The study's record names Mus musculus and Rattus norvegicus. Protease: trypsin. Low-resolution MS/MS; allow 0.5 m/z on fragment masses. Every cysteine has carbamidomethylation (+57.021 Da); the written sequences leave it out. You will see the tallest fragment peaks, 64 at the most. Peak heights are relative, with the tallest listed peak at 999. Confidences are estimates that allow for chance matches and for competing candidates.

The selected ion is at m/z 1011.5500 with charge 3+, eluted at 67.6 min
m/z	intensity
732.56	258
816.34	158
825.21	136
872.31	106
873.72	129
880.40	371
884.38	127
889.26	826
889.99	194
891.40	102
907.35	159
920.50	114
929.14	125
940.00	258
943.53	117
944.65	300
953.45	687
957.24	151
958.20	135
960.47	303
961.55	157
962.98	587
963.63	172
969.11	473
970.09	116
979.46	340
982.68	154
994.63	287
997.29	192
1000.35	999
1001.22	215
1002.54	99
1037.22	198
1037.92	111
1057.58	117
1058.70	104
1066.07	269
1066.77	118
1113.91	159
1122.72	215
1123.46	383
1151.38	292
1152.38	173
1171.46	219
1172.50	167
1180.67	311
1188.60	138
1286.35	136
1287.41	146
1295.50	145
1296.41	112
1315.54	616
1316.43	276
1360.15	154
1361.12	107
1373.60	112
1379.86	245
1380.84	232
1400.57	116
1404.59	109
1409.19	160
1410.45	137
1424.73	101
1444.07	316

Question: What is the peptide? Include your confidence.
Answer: SQVETEDLILKPGVVHVIDIDRGDEKK (near certain, 99%)

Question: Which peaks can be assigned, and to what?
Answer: y6 = 732.56, y8 = 960.47, y10 = 1188.60, y12 = 1424.73, y16++ = 889.26, y17++ = 953.45, y19++ = 1066.07, y20++ = 1122.72, y21++ = 1180.67, y23++ = 1295.50, y25++ = 1409.19, b16++ = 873.72, b18++ = 979.46, b19++ = 1037.22, b21++ = 1151.38, b24++ = 1315.54, b25++ = 1379.86, b26++ = 1444.07, b26+++ = 962.98, y8-NH3 = 943.53, b8-H2O = 884.38, y8 M+1 = 961.55

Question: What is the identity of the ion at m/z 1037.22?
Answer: Ion b19++ is the peak at m/z 1037.22: the first 19 residues (SQVETEDLILKPGVVHVID), charge 2+.

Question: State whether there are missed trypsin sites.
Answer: 2, on the C-terminal side of R22 and K26.

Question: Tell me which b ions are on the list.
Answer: b16, b18, b19, b21, b24, b25 and b26.